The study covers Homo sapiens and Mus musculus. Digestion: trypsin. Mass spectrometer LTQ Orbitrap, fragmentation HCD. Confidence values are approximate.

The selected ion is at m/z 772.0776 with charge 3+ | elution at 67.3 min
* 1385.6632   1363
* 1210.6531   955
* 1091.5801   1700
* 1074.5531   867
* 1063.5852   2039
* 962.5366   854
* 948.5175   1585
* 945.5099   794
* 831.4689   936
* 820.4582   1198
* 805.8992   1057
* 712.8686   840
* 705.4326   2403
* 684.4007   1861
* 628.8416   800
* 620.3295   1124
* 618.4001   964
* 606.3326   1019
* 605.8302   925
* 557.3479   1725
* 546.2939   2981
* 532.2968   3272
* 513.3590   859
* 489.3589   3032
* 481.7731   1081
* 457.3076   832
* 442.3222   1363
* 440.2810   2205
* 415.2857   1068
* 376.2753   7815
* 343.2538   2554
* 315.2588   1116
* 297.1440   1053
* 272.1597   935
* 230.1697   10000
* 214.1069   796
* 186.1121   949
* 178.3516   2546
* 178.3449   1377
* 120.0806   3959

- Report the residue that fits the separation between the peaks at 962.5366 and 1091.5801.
  The gap equals 129.0435 and corresponds to glutamate (E), which has a residue mass of 129.0426.

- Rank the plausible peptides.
  (tmt)-ARPFFNEFQGADSEIK(tmt) 99%

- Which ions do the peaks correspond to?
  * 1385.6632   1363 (?)
* 1210.6531   955 (?)
* 1091.5801   1700 (b7)
* 1074.5531   867 (b7-NH3)
* 1063.5852   2039 (a7)
* 962.5366   854 (b6)
* 948.5175   1585 (y7)
* 945.5099   794 (b6-NH3)
* 831.4689   936 (b5-NH3)
* 820.4582   1198 (y5)
* 805.8992   1057 (?)
* 712.8686   840 (?)
* 705.4326   2403 (y4)
* 684.4007   1861 (b4-NH3)
* 628.8416   800 (?)
* 620.3295   1124 (?)
* 618.4001   964 (y3)
* 606.3326   1019 (?)
* 605.8302   925 (?)
* 557.3479   1725 (?)
* 546.2939   2981 (b7^2)
* 532.2968   3272 (?)
* 513.3590   859 (?)
* 489.3589   3032 (y2)
* 481.7731   1081 (b6^2)
* 457.3076   832 (b2)
* 442.3222   1363 (?)
* 440.2810   2205 (b2-NH3)
* 415.2857   1068 (?)
* 376.2753   7815 (y1)
* 343.2538   2554 (?)
* 315.2588   1116 (?)
* 297.1440   1053 (?)
* 272.1597   935 (?)
* 230.1697   10000 (cleaved tag)
* 214.1069   796 (?)
* 186.1121   949 (?)
* 178.3516   2546 (?)
* 178.3449   1377 (?)
* 120.0806   3959 (F immonium)

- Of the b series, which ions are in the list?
  b2, b6 and b7.